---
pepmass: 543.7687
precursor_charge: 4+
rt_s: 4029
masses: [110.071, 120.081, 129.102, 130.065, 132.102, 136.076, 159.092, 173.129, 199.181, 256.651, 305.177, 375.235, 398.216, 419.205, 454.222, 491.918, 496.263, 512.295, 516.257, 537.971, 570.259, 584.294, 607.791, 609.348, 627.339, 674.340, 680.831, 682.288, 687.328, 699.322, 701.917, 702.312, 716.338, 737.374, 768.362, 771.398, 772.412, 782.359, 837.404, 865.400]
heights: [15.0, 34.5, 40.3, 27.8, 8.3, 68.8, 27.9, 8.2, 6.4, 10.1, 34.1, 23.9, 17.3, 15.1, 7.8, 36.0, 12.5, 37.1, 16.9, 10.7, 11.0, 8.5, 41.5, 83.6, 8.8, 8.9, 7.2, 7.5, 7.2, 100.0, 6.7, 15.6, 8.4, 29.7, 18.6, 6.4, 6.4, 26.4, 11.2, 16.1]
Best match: RGPSWDPFRDWYPHSRL, probability 0.99
Bond coverage: 9 of 16; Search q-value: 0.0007; Protein: Heat shock protein beta-1 (HSPB1, P04792); Residues: 12-28; Protein's organism: Homo sapiens; Measured neutral mass: 2171.046 Da
Marked peaks: 110.071 is imm. H; 120.081 is imm. F; 132.102 is y1+; 136.076 is imm. Y; 159.092 is imm. W; 256.651 is y4++; 305.177 is y5++; 375.235 is y3+; 398.216 is b4+; 419.205 is FRD internal; 491.918 is y11+++; 512.295 is y4+; 516.257 is DPFR internal; 584.294 is b5+; 607.791 is b10++; 609.348 is y5+; 682.288 is b6-NH3+; 699.322 is b6+; 737.374 is y11++; 772.412 is y6+; 782.359 is b12++; 865.400 is PFRDWY internal

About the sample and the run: The study's record names Escherichia coli and Homo sapiens. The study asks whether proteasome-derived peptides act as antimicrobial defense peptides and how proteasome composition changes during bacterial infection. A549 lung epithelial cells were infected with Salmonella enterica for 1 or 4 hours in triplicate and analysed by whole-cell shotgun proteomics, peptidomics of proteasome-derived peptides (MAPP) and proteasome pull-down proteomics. Sample conditions: strain: A549; material: cells. Protease treatment was omitted before the peptides were measured. How were the spectra acquired? On Orbitrap Exploris 480, using HCD.